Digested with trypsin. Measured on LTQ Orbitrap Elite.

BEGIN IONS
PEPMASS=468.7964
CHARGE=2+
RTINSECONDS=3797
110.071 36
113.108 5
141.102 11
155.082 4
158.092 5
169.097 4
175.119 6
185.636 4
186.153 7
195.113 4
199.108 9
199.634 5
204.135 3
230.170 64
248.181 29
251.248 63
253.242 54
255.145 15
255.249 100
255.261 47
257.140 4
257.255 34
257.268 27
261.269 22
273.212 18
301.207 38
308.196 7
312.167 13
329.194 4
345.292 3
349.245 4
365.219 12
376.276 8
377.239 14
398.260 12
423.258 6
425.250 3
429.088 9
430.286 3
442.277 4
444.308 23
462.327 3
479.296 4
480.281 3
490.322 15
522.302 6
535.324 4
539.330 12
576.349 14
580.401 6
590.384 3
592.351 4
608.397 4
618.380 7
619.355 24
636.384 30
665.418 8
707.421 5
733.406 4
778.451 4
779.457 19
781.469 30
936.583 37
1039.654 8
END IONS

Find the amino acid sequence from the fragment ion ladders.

The precursor's neutral mass is 935.578 Da, given m/z 468.7964 and charge 2+.

The y series is read from the C-terminus and starts from water plus a proton (19.018):
y1 175.119: +156.101 = R
y3 329.194: +154.075 = perhaps G + P (order unknown)
y4 442.277: +113.083 = L/I
y5 539.330: +97.053 = P
y6 636.384: +97.054 = P
Final y -> MH+: 300.20 = A with the terminal +229.16

Start at 1.007 (a proton) and follow the b series from the N-terminus:
b1 301.207: +300.200 = A with the terminal +229.16
b2 398.260: +97.053 = P
b4 608.397: +210.137 = perhaps L/I + P (order unknown)
b5 665.418: +57.021 = G
How far from the last b ion to MH+ minus water? 253.16 = perhaps P + R (order unknown)

b 665.418 plus y 175.119 differs from the neutral mass plus two protons by 97.06 = P

The spectrum is assigned to [TMT6plex]-APPLGPR, calculated mass 935.576 Da. The mass differences alone cannot distinguish L from I.

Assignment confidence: 99%
Peaks accounted for:
y1-NH3	158.092
y1	175.119
cleaved tag	230.170
y2-NH3	255.145
a1	273.212
b1	301.207
PPL internal	308.196
y3-NH3	312.167
y3	329.194
PPLG internal	365.219
b2	398.260
y4-NH3	425.250
y4	442.277
y5-NH3	522.302
y5	539.330
a4	580.401
b4-H2O	590.384
b4	608.397
y6-NH3	619.355
y6	636.384
b5	665.418
prec	936.583